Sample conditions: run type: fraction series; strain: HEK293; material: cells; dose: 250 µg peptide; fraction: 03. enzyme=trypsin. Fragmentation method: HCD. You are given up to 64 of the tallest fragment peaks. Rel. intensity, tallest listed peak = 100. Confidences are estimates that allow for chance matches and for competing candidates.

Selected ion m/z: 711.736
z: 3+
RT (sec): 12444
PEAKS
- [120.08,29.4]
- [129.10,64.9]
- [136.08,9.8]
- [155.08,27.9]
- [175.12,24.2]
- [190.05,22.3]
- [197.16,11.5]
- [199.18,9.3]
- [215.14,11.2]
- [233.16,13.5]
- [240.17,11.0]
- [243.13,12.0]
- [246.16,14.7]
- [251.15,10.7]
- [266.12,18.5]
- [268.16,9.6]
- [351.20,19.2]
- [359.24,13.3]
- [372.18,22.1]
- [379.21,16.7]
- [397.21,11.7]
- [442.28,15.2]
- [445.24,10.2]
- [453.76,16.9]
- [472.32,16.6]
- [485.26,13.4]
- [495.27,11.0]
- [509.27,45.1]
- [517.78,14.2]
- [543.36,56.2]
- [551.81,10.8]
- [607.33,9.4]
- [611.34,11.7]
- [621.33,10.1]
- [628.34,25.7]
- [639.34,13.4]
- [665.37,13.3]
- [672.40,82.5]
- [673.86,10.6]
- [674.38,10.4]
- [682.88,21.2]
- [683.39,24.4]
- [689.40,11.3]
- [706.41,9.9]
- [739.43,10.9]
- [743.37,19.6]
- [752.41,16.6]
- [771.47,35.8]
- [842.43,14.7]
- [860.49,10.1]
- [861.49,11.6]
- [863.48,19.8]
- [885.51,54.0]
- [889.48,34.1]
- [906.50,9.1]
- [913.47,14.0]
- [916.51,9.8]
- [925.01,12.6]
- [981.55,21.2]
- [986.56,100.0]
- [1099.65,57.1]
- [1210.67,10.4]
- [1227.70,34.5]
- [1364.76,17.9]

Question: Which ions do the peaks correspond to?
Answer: y1 at 175.12, y2 at 246.16, y3 at 359.24, y4 at 472.32, y5 at 543.36, y6 at 672.40, y7 at 771.47, y8 at 885.51, y9 at 986.56, y10 at 1099.65, y11 at 1227.70, y12 at 1364.76, y12²⁺ at 682.88, y13²⁺ at 739.43, y15²⁺ at 860.49, y16²⁺ at 925.01, y17²⁺ at 981.55, b7 at 906.50, b7²⁺ at 453.76, b8²⁺ at 517.78, y11-NH3 at 1210.67, y12-NH3²⁺ at 674.38, b2-NH3 at 268.16, b3-NH3 at 397.21, b5-NH3 at 639.34, b6-NH3 at 752.41, b7-NH3 at 889.48, b7-NH3²⁺ at 445.24, b8-NH3²⁺ at 509.27, int. IT at 215.14, int. LE at 243.13, int. IH at 251.15, int. HQ at 266.12, int. LEE at 372.18, int. IHQ at 379.21, int. LEEI at 485.26, y12²⁺ M+1 at 683.39

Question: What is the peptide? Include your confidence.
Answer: [Carbamyl]-KLEEIIHQITNVEALIAR
ID confidence: firm

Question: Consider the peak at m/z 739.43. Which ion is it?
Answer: Peak at m/z 739.43, assigned y13²⁺: the last 13 residues (IHQITNVEALIAR), charge 2+.